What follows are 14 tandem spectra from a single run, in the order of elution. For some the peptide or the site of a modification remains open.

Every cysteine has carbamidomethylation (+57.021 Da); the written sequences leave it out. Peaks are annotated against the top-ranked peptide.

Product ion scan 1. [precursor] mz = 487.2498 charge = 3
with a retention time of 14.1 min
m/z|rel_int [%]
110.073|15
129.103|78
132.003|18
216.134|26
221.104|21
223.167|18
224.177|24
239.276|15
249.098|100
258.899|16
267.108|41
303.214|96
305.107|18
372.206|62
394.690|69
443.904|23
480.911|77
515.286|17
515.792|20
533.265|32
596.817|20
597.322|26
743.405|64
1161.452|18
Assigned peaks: y2+ +KR = 303.214, y4+ +DD = 533.265, y6+ +PI = 743.405, y6++ = 372.206, y9++ +ASK = 515.286, y10++ +Y = 596.817, y11+++ +H = 443.904, b2+ +EH = 267.108, b2-H2O+ = 249.098, prec-H2O+++ = 480.911, internal SK = 216.134, imm(H) = 110.073, y9++ isotope = 515.792, y10++ isotope = 597.322
Proposed sequence: EHYASKPIDDKR isolated at M+1 - highly likely
Mods: none
Calculated mass: 1457.7263 Da
Cleavages seen: 6 of 11
Residues whose order the peaks leave open: A4-K6, P7-I8, K11-R12

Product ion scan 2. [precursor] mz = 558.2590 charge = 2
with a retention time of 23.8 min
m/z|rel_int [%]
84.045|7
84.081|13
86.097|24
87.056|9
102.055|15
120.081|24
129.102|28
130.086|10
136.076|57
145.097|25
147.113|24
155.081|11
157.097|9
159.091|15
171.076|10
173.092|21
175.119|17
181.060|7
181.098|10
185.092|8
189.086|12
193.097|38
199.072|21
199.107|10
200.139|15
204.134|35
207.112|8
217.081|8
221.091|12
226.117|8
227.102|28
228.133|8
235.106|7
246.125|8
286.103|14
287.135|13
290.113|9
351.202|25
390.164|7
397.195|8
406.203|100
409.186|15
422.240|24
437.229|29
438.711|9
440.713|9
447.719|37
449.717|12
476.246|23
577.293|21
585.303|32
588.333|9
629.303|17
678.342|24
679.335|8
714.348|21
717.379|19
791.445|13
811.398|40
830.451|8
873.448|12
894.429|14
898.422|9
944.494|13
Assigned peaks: y1+ +K = 147.113, y2+ +G = 204.134, y3+ +F = 351.202, y4+ +A = 422.240, y5+ +Y = 585.303, y6+ +E = 714.348, y7+ +P = 811.398, y7++ = 406.203, y8+ +S = 898.422, y8++ = 449.717, b2+ +ES = 217.081, y1-H2O+ = 129.102, y1-NH3+ = 130.086, y7-H2O++ = 397.195, y8-H2O++ = 440.713, b2-H2O+ = 199.072, b3-H2O+ = 286.103, a1+ = 102.055, a2+ = 189.086, internal SP-CO = 157.097, internal SP = 185.092, internal PE-CO = 199.107, internal YA-CO = 207.112, internal PE = 227.102, internal YA = 235.106, internal PEY = 390.164, imm(E-H2O) = 84.045, imm(K-NH3) = 84.081, imm(F) = 120.081, imm(Y) = 136.076
Proposed sequence: ESSPEYAFGK isolated at M+1 - almost certain
Mods: none
Calculated mass: 1113.4979 Da
Cleavages seen: 8 of 9
Residues whose order the peaks leave open: E1-S2

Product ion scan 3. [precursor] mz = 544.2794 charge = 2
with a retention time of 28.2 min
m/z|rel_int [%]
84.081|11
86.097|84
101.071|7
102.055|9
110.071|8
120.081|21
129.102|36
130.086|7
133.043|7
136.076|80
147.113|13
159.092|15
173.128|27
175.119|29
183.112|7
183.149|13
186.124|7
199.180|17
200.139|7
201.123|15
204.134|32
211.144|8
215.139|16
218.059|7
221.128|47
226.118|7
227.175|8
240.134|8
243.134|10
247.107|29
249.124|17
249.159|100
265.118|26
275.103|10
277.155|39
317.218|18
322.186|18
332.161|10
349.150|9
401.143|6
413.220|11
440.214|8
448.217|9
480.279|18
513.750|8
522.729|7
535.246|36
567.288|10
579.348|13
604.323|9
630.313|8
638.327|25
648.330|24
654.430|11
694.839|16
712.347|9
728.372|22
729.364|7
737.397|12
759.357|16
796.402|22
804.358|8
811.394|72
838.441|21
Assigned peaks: y1+ +R = 175.119, y5+ = 567.288, y6+ +A = 638.327, y7+ +V = 737.397, y8+ +T = 838.441, b2+ +TF = 249.124, b3-H2O+ = 332.161, a2+ = 221.128, imm(F) = 120.081, imm(Y) = 136.076
Proposed sequence: TFTVAASYAR isolated at M+1 - more likely than not

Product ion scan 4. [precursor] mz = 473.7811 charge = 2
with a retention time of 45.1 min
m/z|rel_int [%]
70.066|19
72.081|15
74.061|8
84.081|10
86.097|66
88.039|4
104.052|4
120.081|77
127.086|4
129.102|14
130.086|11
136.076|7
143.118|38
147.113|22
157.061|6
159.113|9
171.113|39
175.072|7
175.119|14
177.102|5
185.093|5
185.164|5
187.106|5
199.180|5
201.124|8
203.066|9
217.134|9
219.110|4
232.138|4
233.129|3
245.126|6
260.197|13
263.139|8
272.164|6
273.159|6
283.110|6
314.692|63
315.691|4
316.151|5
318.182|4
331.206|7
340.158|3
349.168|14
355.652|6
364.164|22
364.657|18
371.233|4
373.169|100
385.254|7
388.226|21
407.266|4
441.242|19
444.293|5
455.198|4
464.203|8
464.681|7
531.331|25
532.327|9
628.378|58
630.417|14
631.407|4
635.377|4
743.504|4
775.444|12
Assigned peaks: y1+ +K = 147.113, y2+ +I = 260.197, y6+ = 630.417, y7+ +I = 743.504, b2+ +SD = 203.066, b3+ +I = 316.151, y1-H2O+ = 129.102, y1-NH3+ = 130.086, a2+ = 175.072, imm(V) = 72.081, imm(K-NH3) = 84.081, imm(L/I) = 86.097, imm(D) = 88.039
Proposed sequence: SDIVSAIIK isolated at M+1 - less likely

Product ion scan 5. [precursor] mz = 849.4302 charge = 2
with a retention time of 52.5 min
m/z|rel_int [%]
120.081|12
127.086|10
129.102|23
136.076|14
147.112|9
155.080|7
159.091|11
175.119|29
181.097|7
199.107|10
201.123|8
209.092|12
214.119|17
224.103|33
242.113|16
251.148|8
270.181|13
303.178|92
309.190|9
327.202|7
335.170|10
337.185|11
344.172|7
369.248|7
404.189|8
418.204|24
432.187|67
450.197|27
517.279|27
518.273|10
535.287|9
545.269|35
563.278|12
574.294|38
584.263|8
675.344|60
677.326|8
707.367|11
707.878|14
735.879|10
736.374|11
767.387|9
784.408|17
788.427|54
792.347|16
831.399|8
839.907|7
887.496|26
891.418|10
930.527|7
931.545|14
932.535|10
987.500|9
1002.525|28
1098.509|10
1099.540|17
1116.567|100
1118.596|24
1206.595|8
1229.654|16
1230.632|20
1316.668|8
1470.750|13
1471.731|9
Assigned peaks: y1+ +R = 175.119, y2+ +Q = 303.178, y3+ +D = 418.204, y4+ +V = 517.279, y5+ +G = 574.294, y6+ +T = 675.344, y7+ +I = 788.427, y8+ +V = 887.496, y9+ +D = 1002.525, y10+ +N = 1116.567, y11+ +I = 1229.654, y12+ +S = 1316.668, y13++ +P = 707.367, y14+ +G = 1470.750, y14++ = 735.879, y15++ +P = 784.408, y10-NH3+ = 1099.540, b2-H2O+ = 209.092, b5-H2O+ = 450.197, b6-H2O+ = 563.278, b7-H2O+ = 677.326, b8-H2O+ = 792.347, b9-H2O+ = 891.418, a2+ = 199.107, internal PG-CO = 127.086, internal PG = 155.080, internal SI = 201.123, internal GPS-H2O = 224.103, internal GPS = 242.113, y14++ isotope = 736.374
Proposed sequence: EPGPSINDVITGVDQR isolated at M+1 - almost certain
Mods: none
Calculated mass: 1695.8428 Da
Cleavages seen: 15 of 15
Residues whose order the peaks leave open: none

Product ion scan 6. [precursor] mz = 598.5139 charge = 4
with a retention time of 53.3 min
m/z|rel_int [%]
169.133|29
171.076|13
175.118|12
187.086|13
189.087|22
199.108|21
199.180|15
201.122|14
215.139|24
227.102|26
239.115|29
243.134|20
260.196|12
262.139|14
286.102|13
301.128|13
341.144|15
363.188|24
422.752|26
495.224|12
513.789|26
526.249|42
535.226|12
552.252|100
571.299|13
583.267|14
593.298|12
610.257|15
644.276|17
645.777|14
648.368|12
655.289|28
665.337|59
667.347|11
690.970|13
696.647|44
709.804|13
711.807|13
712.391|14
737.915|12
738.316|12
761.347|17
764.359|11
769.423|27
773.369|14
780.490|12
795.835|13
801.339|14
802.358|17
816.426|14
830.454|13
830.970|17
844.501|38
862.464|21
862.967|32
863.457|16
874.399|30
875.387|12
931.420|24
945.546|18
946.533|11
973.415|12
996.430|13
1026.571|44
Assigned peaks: -
Proposed sequence: no reliable match

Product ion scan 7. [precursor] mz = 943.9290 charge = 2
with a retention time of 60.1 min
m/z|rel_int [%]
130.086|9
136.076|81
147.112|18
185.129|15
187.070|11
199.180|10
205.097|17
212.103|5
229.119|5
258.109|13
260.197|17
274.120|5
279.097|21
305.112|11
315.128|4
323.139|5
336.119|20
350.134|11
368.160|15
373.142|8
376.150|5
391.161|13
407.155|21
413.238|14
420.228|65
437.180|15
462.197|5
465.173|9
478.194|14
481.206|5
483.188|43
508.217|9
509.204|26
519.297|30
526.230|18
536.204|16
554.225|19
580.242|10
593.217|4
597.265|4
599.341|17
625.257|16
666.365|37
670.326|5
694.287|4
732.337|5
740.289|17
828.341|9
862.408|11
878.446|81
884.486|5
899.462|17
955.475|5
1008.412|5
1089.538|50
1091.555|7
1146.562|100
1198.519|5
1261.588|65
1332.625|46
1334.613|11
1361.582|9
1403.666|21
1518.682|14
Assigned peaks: y1+ +K = 147.112, y2+ +L = 260.197, y3+ +C = 420.228, y4+ +V = 519.297, y5+ +F = 666.365, y7+ +PD = 878.446, y9+ +PN = 1089.538, y10+ +G = 1146.562, y11+ +D = 1261.588, y12+ +A = 1332.625, y13+ +A = 1403.666, y14+ +D = 1518.682, b2+ +FG = 205.097, b3+ +Y = 368.160, b4+ +D = 483.188, b5+ +A = 554.225, b6+ +A = 625.257, b7+ +D = 740.289, b10+ +GPN = 1008.412, y1-NH3+ = 130.086, b4-H2O+ = 465.173, a5+ = 526.230, a6+ = 597.265, internal DA = 187.070, internal PN = 212.103, internal DAA = 258.109, internal CL = 274.120, internal YD = 279.097, internal AADG = 315.128, internal GYD = 336.119, internal YDA = 350.134, internal GYDA = 407.155, internal PDFVCL = 732.337, imm(Y) = 136.076
Proposed sequence: FGYDAADGPNPDFVCLK isolated at M+1 - almost certain
Mods: only the fixed ones
Calculated mass: 1884.8352 Da
Cleavages seen: 13 of 16
Residues whose order the peaks leave open: F1-G2, P9-N10, P11-D12

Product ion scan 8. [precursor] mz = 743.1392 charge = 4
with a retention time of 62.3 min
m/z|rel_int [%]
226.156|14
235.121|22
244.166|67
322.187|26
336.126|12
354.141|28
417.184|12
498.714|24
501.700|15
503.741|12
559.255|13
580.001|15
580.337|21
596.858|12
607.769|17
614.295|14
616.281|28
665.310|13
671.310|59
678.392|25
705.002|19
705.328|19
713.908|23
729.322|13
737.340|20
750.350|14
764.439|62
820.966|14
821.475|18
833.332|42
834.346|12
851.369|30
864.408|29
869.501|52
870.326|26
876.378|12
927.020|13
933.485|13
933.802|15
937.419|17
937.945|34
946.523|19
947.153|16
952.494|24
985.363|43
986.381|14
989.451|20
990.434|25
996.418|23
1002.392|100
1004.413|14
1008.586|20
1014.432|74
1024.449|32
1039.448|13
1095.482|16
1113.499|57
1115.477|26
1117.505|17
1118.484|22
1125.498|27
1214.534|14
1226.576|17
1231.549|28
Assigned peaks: y2+ +PK = 244.166, y9+ = 1008.586, y11++ +AL = 596.858, y12++ +Y = 678.392, y13++ +A = 713.908, y14++ +T = 764.439, y15++ +L = 820.966, y16++ +P = 869.501, y16+++ = 580.001, y26+++ = 933.485, y27+++ +G = 952.494, b10+ = 989.451, b11+ +Q = 1117.505, b11++ = 559.255, b12+ +N = 1231.549, b12++ = 616.281, y2-H2O+ = 226.156, b12-NH3+ = 1214.534, b12-NH3++ = 607.769, y16+++ isotope = 580.337, y15++ isotope = 821.475
Proposed sequence: IGDGAAHFGYQNPLTAYALSHIDALKPK isolated at M+1 - highly likely
Mods: none
Calculated mass: 2967.5243 Da
Cleavages seen: 12 of 27
Residues whose order the peaks leave open: D3-Y10, A18-L19, S20-K26, P27-K28

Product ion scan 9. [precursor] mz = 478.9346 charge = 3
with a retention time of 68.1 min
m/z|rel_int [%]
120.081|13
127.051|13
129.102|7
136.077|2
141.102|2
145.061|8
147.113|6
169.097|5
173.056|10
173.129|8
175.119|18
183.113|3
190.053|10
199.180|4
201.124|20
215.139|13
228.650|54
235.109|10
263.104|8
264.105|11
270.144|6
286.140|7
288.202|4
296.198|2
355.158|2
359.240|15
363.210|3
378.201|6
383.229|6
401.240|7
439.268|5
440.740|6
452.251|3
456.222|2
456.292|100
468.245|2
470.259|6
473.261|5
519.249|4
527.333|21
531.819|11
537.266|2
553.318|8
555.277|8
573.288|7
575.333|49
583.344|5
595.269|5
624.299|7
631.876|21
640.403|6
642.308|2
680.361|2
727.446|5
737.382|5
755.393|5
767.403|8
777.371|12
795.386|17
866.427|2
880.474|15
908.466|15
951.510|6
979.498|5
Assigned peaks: -
Proposed sequence: unassigned

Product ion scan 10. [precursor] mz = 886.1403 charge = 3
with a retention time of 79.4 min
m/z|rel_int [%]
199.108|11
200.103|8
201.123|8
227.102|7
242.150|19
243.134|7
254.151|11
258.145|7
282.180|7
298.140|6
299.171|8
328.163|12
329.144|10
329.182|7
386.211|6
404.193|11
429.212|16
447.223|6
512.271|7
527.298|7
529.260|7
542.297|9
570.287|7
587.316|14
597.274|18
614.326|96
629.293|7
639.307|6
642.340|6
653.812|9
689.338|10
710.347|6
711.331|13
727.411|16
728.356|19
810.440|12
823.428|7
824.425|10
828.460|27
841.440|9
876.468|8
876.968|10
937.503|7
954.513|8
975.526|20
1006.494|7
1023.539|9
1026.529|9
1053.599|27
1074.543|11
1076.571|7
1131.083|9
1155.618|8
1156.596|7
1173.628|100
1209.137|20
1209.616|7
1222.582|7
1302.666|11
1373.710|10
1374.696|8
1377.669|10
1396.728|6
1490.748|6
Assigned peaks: y3+ +NDR = 404.193, y5+ +PL = 614.326, y6+ +I = 727.411, y7+ +T = 828.460, y8+ +F = 975.526, y9+ +T = 1076.571, y10+ +P = 1173.628, y10++ = 587.316, y11+ +E = 1302.666, y12+ +A = 1373.710, b6+ = 629.293, b7+ +V = 728.356, b8+ +I = 841.440, b9+ +L = 954.513, y7-H2O+ = 810.440, y10-H2O+ = 1155.618, y10-NH3+ = 1156.596, b3-H2O+ = 254.151, b7-H2O+ = 710.347, b7-NH3+ = 711.331, b8-H2O+ = 823.428, b8-NH3+ = 824.425, b9-NH3+ = 937.503, b10-H2O+ = 1023.539, internal PT = 199.108, internal QA = 200.103, internal SI = 201.123, internal EP = 227.102, internal IQ = 242.150, internal IE = 243.134, internal AEP = 298.140, internal NNV = 328.163, internal QAE = 329.144, internal SIQ = 329.182, internal PTFT = 447.223
Proposed sequence: ASIENNVILSIQAEPTFTIPLNDR isolated at M+1 - almost certain
Mods: none
Calculated mass: 2654.3915 Da
Cleavages seen: 13 of 23
Residues whose order the peaks leave open: A1-N6, S10-Q12, P20-L21, N22-R24

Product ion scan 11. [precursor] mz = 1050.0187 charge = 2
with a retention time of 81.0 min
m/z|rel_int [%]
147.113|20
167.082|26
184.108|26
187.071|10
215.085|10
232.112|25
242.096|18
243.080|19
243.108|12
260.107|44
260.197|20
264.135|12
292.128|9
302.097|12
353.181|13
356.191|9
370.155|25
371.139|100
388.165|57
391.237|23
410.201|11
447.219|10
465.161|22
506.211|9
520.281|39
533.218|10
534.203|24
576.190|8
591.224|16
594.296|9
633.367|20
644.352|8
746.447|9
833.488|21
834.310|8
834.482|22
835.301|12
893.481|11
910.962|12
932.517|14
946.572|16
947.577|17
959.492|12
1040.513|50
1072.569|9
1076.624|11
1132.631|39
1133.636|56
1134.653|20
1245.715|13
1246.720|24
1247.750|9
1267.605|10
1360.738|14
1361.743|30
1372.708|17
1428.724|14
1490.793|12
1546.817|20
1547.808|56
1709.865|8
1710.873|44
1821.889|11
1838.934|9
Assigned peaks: y1+ +K = 147.113, y2+ +L = 260.197, y3+ +M = 391.237, y4+ +E = 520.281, y5+ +I = 633.367, y6+ +L = 746.447, y7+ +S = 833.488, y8+ +L = 946.572, y10+ +GE = 1132.631, y11+ +L = 1245.715, y12+ +D = 1360.738, y14+ +GE = 1546.817, y15+ +Y = 1709.865, b2+ +QM = 260.107, b3+ +Q = 388.165, y16-NH3++ = 910.962, b2-H2O+ = 242.096, b2-NH3+ = 243.080, b3-H2O+ = 370.155, b3-NH3+ = 371.139, b4-H2O+ = 533.218, b4-NH3+ = 534.203, b5-NH3+ = 591.224, b7-H2O+ = 834.310, b7-NH3+ = 835.301, a2+ = 232.112, prec-NH3++ = 1040.513, internal GE = 187.071, internal QY-CO = 264.135, internal QY = 292.128, internal GED = 302.097, internal YGED = 465.161, y8+ isotope = 947.577, y10+ isotope = 1133.636, y11+ isotope = 1246.720, y12+ isotope = 1361.743, y14+ isotope = 1547.808, y15+ isotope = 1710.873
Proposed sequence: QMQYGEDLGELSLIEMLK isolated at M+2 - almost certain
Mods: none
Calculated mass: 2096.0170 Da
Cleavages seen: 14 of 17
Residues whose order the peaks leave open: Q1-M2, G5-E6, G9-E10

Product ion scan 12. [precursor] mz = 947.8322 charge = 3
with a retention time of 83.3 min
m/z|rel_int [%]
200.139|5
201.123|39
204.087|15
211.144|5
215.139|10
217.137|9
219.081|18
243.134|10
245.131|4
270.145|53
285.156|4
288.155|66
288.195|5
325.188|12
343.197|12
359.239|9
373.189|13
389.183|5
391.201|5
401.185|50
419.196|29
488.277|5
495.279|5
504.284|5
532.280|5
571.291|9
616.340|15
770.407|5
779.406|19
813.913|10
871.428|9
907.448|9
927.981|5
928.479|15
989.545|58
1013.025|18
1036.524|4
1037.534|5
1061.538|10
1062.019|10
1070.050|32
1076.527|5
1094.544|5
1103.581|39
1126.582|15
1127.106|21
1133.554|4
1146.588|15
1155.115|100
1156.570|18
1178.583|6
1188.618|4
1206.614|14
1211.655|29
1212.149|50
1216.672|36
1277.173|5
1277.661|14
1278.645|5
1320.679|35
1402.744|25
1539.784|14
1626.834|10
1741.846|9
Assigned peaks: y3+ +AIR = 359.239, y4+ +E = 488.277, y5+ +Q = 616.340, y6+ +Y = 779.406, y8+ +PL = 989.545, y8++ = 495.279, y9+ +N = 1103.581, y10+ +L = 1216.672, y11+ +W = 1402.744, y12+ +H = 1539.784, y12++ = 770.407, y13+ +S = 1626.834, y13++ = 813.913, y14+ +D = 1741.846, y14++ = 871.428, y15++ +L = 927.981, y17++ +GL = 1013.025, y18++ +N = 1070.050, y19++ +L = 1126.582, y20++ +G = 1155.115, y21++ +I = 1211.655, y22++ +M = 1277.173, y23++ +S = 1320.679, b2+ +SL = 201.123, b3+ +S = 288.155, b4+ +M = 419.196, b5+ +I = 532.280, y18-NH3++ = 1061.538, y20-NH3++ = 1146.588, b3-H2O+ = 270.145, b4-H2O+ = 401.185, b6-H2O+ = 571.291, a4+ = 391.201, a5+ = 504.284, internal PL = 211.144, internal MI-CO = 217.137, internal SM = 219.081, internal MI = 245.131, internal GLN = 285.156, internal LNP = 325.188, internal SMIG = 389.183, y15++ isotope = 928.479, y21++ isotope = 1212.149
Proposed sequence: SLSMIGLNGLLDSHWLNPLYQEAIR isolated at M+1 - almost certain
Mods: none
Calculated mass: 2839.4691 Da
Cleavages seen: 19 of 24
Residues whose order the peaks leave open: S1-L2, G9-L10, P18-L19, A23-R25

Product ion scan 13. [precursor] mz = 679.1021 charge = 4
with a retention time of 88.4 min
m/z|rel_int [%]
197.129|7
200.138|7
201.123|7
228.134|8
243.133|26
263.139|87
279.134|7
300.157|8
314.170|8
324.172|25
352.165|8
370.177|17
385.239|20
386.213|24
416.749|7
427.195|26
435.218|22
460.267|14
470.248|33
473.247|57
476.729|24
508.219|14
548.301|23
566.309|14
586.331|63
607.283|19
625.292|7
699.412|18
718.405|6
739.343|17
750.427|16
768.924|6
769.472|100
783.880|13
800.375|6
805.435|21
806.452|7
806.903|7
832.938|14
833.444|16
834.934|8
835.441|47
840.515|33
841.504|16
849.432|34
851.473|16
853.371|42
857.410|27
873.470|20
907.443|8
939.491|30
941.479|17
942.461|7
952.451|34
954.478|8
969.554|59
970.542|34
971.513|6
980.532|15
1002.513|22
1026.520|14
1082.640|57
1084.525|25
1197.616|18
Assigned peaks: y3+ +PNR = 386.213, y4+ +S = 473.247, y5+ +L = 586.331, y6+ +I = 699.412, y8+ +SS = 873.470, y9+ +E = 1002.513, b2+ +VP = 197.129, b7+ = 800.375, b8+ +G = 857.410, b10+ +IN = 1084.525, b11+ +I = 1197.616, internal EGI = 300.157
Proposed sequence: VPLTEMEGINILGNMVESSILSPNR - highly likely
Mods: none
Calculated mass: 2712.3826 Da
Cleavages seen: 11 of 24
Peptide ends: one end was not made by the enzyme
Residues whose order the peaks leave open: V1-P2, L3-E7, I9-N10, L12-V16, P23-R25

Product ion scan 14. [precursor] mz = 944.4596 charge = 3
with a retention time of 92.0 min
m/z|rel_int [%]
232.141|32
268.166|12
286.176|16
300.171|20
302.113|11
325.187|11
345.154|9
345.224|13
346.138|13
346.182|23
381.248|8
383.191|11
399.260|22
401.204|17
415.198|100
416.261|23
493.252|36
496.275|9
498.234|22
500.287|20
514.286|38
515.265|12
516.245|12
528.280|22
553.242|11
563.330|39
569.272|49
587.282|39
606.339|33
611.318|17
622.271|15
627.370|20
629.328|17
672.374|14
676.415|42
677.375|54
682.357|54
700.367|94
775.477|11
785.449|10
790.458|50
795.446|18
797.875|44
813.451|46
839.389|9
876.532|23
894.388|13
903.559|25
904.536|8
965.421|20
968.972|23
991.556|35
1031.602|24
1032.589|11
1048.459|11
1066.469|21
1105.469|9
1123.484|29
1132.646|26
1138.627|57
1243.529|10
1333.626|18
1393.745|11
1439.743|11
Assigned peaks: y2+ +GR = 232.141, y3+ +I = 345.224, y4+ +A = 416.261, y5+ +F = 563.330, y6+ +L = 676.415, y7+ +V = 775.477, y8+ +T = 876.532, y9+ +D = 991.556, y9++ = 496.275, y10+ +F = 1138.627, y13+ +SDV = 1439.743, b4+ = 515.265, b10+ = 1243.529, b4-NH3+ = 498.234
Proposed sequence: VTWQNDQNQEFSDVFDTVLFAIGR isolated at M+2 - almost certain
Mods: none
Calculated mass: 2828.3406 Da
Cleavages seen: 12 of 23
Residues whose order the peaks leave open: V1-Q4, N5-E10, S12-V14, G23-R24

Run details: Organism(s): Psylliodes chrysocephalus. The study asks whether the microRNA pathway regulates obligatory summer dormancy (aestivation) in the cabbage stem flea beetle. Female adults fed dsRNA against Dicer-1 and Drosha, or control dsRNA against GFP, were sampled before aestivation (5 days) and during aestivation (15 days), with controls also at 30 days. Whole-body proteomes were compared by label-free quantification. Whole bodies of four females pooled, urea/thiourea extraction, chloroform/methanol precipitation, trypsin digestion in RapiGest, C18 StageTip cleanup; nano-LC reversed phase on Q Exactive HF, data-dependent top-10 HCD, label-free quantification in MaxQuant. Sample conditions: material: whole body, adult females (pool of 4). Protease: trypsin. The technique used to fragment the peptides was HCD.